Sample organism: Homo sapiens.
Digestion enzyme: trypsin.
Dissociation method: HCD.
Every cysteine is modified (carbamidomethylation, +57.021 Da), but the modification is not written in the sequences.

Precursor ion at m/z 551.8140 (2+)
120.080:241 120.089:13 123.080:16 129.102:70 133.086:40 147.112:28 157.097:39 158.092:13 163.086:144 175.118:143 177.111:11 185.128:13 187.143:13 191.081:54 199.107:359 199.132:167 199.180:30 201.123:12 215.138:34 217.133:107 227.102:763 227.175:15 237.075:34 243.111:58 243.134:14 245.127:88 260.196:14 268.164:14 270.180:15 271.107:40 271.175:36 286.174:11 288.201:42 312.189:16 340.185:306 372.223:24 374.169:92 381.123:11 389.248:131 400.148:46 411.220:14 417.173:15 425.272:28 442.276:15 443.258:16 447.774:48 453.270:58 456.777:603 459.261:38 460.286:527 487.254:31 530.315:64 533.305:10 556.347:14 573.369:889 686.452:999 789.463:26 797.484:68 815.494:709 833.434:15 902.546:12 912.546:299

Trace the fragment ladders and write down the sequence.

The neutral mass is 1101.613 Da for the 2+ precursor at m/z 551.8140.

Take water plus a proton (19.018) as the start and read the y series from the C-terminus:
y1 175.118: +156.100 = R
y2 288.201: +113.083 = L/I
y3 389.248: +101.047 = T
y4 460.286: +71.038 = A
y5 573.369: +113.083 = L/I
y6 686.452: +113.083 = L/I
y7 815.494: +129.042 = E
y8 912.546: +97.052 = P
Difference between MH+ and the last y ion: 190.07 = F with the terminal +43.01

b ions, from the N-terminus, starting at a proton (1.007):
b1 191.081: +190.074 = F with the terminal +43.01
b3 417.173: +226.092 = a gap that fits E + P (order open)

Result: (carb)-FPEILATLR, 1101.618 Da (calculated). These steps cannot tell L from I.

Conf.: firm
What each peak is: 120.080 is Imm-F; 158.092 is y1-NH3; 163.086 is a1; 175.118 is y1; 185.128 is LA internal; 187.143 is TL-CO internal; 191.081 is b1; 199.107 is PE-CO internal; 199.180 is IL-CO internal; 215.138 is TL internal; 227.102 is PE internal; 227.175 is IL internal; 243.134 is EI internal; 268.164 is LAT-H2O internal; 271.175 is y2-NH3; 286.174 is LAT internal; 288.201 is y2; 340.185 is PEI internal; 372.223 is y3-NH3; 389.248 is y3; 417.173 is b3; 442.276 is y4-H2O; 443.258 is y4-NH3; 447.774 is y8-H2O++; 453.270 is PEIL internal; 456.777 is y8++; 460.286 is y4; 556.347 is y5-NH3; 573.369 is y5; 686.452 is y6; 797.484 is y7-H2O; 815.494 is y7; 912.546 is y8